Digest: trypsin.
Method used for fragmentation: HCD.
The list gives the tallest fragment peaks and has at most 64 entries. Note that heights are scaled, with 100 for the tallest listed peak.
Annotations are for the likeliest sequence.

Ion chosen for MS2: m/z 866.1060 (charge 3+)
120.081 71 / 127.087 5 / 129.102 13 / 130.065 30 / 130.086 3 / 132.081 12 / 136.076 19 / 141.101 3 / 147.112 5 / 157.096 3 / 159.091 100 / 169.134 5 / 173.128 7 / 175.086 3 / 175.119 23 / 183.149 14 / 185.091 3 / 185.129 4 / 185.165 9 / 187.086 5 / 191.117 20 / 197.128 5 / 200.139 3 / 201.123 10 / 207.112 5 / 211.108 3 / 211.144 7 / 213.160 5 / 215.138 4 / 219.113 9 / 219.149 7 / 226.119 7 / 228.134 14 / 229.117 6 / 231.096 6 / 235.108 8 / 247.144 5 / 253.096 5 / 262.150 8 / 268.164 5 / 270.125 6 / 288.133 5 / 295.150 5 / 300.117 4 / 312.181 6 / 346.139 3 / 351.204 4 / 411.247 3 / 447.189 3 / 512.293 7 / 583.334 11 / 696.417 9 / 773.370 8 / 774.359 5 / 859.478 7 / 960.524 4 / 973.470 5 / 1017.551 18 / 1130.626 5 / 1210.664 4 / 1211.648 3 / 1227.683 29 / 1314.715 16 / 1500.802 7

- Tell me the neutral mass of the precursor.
  2595.296 Da, where the mass equals 3 times (m/z − 1.00728).

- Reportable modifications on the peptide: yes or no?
  Modifications to report: none.

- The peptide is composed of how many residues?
  A total of 22 residues.

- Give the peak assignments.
  175.12 [y1 +R], 312.18 [y2 +H], 411.25 [y3 +V], 512.29 [y4 +T], 583.33 [y5 +A], 696.42 [y6 +L], 859.48 [y7 +Y], 960.52 [y8 +T], 1017.55 [y9 +G], 1130.63 [y10 +L], 1227.68 [y11 +P], 1314.72 [y12 +S], 1500.80 [y13 +W], 219.11 [b2 +AF], 295.15 [y2-NH3], 1210.66 [y11-NH3], 191.12 [a2], 157.10 [SP-CO internal], 173.13 [TV-CO internal], 183.15 [PL-CO internal], 185.09 [SP internal], 185.13 [LA internal], 200.14 [VQ-CO internal], 201.12 [TV internal], 207.11 [SF-CO internal], 211.14 [PL internal], 219.15 [FV-CO internal], 228.13 [VQ internal], 231.10 [TE internal], 235.11 [SF internal], 247.14 [FV internal], 268.16 [PLG internal], 270.13 [WT-H2O internal], 288.13 [WT internal], 120.08 [F immonium], 136.08 [Y immonium], 159.09 [W immonium]

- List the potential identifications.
  AFWTESFVQWSPLGTYLATVHR
ID confidence: secure
Competing matches: none in contention

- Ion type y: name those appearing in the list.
  y1, y2, y3, y4, y5, y6, y7, y8, y9, y10, y11, y12 and y13.

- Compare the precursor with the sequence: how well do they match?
  Calculated m/z 866.1043 implies an error of +2.0 ppm.

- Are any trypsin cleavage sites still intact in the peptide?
  No missed cleavages.